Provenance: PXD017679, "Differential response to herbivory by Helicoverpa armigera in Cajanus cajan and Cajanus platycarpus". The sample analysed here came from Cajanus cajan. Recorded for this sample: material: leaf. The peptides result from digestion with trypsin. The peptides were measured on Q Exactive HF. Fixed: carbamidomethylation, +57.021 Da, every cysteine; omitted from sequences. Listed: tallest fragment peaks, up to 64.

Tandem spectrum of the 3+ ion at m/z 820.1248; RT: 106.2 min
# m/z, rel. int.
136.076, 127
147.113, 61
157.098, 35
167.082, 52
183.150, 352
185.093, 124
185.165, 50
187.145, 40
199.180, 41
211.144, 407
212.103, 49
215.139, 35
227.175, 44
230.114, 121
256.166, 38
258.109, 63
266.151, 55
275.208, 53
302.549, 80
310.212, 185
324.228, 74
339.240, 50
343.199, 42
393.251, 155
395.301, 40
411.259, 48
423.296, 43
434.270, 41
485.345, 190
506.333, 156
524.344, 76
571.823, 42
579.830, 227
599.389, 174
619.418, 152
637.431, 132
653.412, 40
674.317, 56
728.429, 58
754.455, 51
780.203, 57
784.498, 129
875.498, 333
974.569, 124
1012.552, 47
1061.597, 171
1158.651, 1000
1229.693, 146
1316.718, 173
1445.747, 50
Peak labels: y10 at 1158.651 | b2 at 211.144 | a2 at 183.150 | y7 at 875.498 | y10²⁺ at 579.830 | y4 at 485.345 | internal-PLV at 310.212 | y5 at 599.389 | y12 at 1316.718 | y9 at 1061.597 | b5-H2O at 506.333 | b6-H2O at 619.418 | b6 at 637.431 | b7 at 784.498 | y8 at 974.569 | internal-PS at 185.093 | internal-TQ at 230.114 | b5 at 524.344 | b3 at 324.228 | internal-QE at 258.109 | y1 at 147.113 | y6 at 728.429 | internal-PSVFEN at 674.317 | y2 at 275.208 | internal-PS-H2O at 167.082 | internal-PIK at 339.240 | internal-NP at 212.103 | internal-PLVT at 411.259 | b4 at 423.296 | a4 at 395.301 | internal-TI-CO at 187.145 | internal-PS-CO at 157.098 | internal-TI at 215.139
Proposed peptides:
1) LPLVTIFTQESAPSVFENPIKK: high, 99%
Chemical formula: C115H184N26O33
Explained intensity: 82%
Bond coverage: 16 of 21
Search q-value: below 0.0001
From protein: Protein disulfide-isomerase (KK1_038313, A0A151RCP3)
Species: Cajanus cajan
Measured neutral mass: 2457.353 Da